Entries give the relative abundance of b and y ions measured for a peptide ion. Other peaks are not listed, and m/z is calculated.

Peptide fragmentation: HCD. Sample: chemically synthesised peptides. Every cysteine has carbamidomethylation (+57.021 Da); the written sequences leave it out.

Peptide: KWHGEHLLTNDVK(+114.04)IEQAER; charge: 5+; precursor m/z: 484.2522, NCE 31
175.119, 28% (y1); 188.103, 2% (y3²⁺); 304.162, 30% (y2); 315.182, 5% (b2); 368.198, 3% (b9³⁺)
373.196, 4% (y6²⁺); 375.199, 60% (y3); 388.185, 18% (b6²⁺); 444.555, 7% (b11³⁺); 444.727, 47% (b7²⁺)
452.240, 8% (b3); 494.265, 69% (y7²⁺); 501.269, 32% (b8²⁺); 503.257, 47% (y4); 543.799, 17% (y8²⁺)
551.793, 18% (b9²⁺); 558.290, 7% (b13³⁺); 601.312, 7% (y9²⁺); 608.815, 23% (b10²⁺); 632.300, 73% (y5)
638.305, 6% (b5); 666.328, 100% (b11²⁺); 715.862, 28% (b12²⁺); 745.384, 44% (y6); 775.363, 10% (b6)
836.931, 6% (b13²⁺); 888.448, 8% (b7); 987.522, 6% (y7); 1001.532, 7% (b8)

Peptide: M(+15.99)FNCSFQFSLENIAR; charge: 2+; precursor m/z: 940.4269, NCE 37
175.119, 42% (y1); 246.156, 26% (y2); 295.111, 61% (b2); 359.240, 13% (y3); 409.154, 32% (b3)
473.283, 54% (y4); 569.185, 9% (b4); 602.326, 29% (y5); 715.410, 27% (y6); 802.442, 88% (y7)
949.510, 100% (y8); 1077.569, 66% (y9); 1224.637, 64% (y10); 1311.669, 64% (y11); 1471.700, 51% (y12)
1585.743, 25% (y13); 1732.811, 3% (y14)

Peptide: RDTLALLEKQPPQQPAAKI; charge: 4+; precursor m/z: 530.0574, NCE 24
250.166, 28% (y5²⁺); 260.197, 2% (y2); 331.234, 4% (y3); 335.698, 9% (b6²⁺); 373.183, 1% (b3)
390.228, 2% (b10³⁺); 392.240, 11% (b7²⁺); 402.271, 2% (y4); 422.579, 3% (b11³⁺); 454.930, 3% (b12³⁺)
456.761, 2% (b8²⁺); 475.277, 9% (y9²⁺); 483.280, 4% (y13³⁺); 486.267, 7% (b4); 497.616, 8% (b13³⁺)
499.324, 100% (y5); 540.302, 24% (b14³⁺); 557.304, 41% (b5); 584.838, 41% (b10²⁺); 603.354, 4% (y11²⁺)
627.382, 8% (y6); 633.364, 10% (b11²⁺); 667.875, 18% (y12²⁺); 670.388, 51% (b6); 681.891, 2% (b12²⁺)
724.417, 11% (y13²⁺); 745.920, 36% (b13²⁺); 780.959, 5% (y14²⁺); 783.472, 9% (b7); 809.949, 15% (b14²⁺)
912.515, 5% (b8); 929.513, 2% (b17²⁺); 1040.610, 2% (b9)

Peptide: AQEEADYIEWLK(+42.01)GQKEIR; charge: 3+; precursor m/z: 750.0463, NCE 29
175.119, 8% (y1); 200.103, 41% (b2); 288.203, 7% (y2); 329.146, 9% (b3); 417.246, 6% (y3)
450.767, 4% (y7²⁺); 507.309, 2% (y8²⁺); 545.341, 5% (y4); 600.348, 12% (y9²⁺); 664.870, 17% (y10²⁺)
673.399, 2% (y5); 721.412, 16% (y11²⁺); 730.421, 23% (y6); 802.943, 21% (y12²⁺); 860.457, 23% (y13²⁺)
895.975, 44% (y14²⁺); 900.526, 19% (y7); 960.497, 32% (y15²⁺); 1013.610, 14% (y8); 1025.018, 100% (y16²⁺)
1199.690, 13% (y9); 1328.732, 16% (y10); 1441.816, 3% (y11)

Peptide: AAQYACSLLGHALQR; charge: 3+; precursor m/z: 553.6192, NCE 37
136.074, 32% (imm. Y); 143.081, 36% (b2); 175.119, 28% (y1); 271.140, 19% (b3); 303.178, 9% (y2)
312.682, 13% (y5²⁺); 341.193, 10% (y6²⁺); 397.735, 13% (y7²⁺); 416.262, 13% (y3); 434.203, 3% (b4)
454.277, 6% (y8²⁺); 487.299, 31% (y4); 497.793, 13% (y9²⁺); 577.809, 18% (y10²⁺); 613.327, 14% (y11²⁺)
624.358, 23% (y5); 681.379, 100% (y6); 694.859, 7% (y12²⁺); 794.463, 59% (y7); 907.547, 21% (y8)
994.579, 29% (y9); 1154.610, 12% (y10); 1225.647, 9% (y11)

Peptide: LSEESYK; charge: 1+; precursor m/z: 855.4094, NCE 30
147.113, 29% (y1); 201.123, 11% (b2); 310.176, 66% (y2); 330.166, 13% (b3); 397.208, 100% (y3)
459.209, 16% (b4); 526.251, 48% (y4); 546.241, 19% (b5); 655.293, 31% (y5); 709.304, 7% (b6)
742.325, 32% (y6)